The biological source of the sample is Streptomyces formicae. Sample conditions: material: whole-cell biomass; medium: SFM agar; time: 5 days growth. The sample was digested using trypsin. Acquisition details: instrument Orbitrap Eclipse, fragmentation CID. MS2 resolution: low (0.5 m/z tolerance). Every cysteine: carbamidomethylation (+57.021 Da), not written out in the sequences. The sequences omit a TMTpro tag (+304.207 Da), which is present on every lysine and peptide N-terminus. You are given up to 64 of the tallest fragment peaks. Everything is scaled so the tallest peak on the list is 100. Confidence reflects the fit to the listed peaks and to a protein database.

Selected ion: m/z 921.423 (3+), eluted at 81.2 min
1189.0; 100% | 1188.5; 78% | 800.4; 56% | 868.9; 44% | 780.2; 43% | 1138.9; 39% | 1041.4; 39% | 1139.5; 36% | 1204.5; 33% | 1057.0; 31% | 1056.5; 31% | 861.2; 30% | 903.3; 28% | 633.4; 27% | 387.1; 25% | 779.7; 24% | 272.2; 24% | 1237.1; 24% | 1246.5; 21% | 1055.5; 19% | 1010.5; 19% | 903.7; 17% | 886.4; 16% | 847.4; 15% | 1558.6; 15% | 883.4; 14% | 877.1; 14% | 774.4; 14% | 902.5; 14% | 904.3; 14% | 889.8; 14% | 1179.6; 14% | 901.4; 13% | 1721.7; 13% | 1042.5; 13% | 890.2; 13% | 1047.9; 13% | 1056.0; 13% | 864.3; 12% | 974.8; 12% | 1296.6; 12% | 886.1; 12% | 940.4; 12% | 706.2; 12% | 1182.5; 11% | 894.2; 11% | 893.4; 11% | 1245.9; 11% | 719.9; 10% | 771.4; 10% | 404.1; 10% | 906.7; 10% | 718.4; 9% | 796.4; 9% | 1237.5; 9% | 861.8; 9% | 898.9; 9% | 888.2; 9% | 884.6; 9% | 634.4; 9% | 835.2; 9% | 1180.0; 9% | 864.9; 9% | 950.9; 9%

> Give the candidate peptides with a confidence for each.
VGQEEYGDNDFYGTSYFVDPR, high

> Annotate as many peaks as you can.
b(18)++ = 1189.0 | b(11)++ = 780.2 | b(17)++ = 1138.9 | y(9) = 1041.4 | y(10) = 1204.5 | b(16)-H2O++ = 1056.5 | b(12)++ = 861.2 | y(5) = 633.4 | y(3) = 387.1 | y(2) = 272.2 | b(19)-H2O++ = 1237.1 | b(19)++ = 1246.5 | b(6) = 1010.5 | b(5) = 847.4 | b(11) = 1558.6 | y(7) = 883.4 | y(15)++ = 877.1 | b(13)++ = 889.8 | b(18)-H2O++ = 1179.6 | b(12) = 1721.7 | y(9) 13C = 1042.5 | b(9) = 1296.6 | b(14)++ = 940.4 | b(10)++ = 706.2 | b(8) = 1182.5 | b(1) = 404.1 | b(4) = 718.4 | y(6) = 796.4 | y(7) 13C = 884.6 | y(5) 13C = 634.4

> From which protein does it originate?
Acyltransferase (J4032_13190, A0ABY3WRD2), residues 211 to 231 (not unique: other genes encoding it, 1).

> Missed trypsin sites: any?
No missed sites.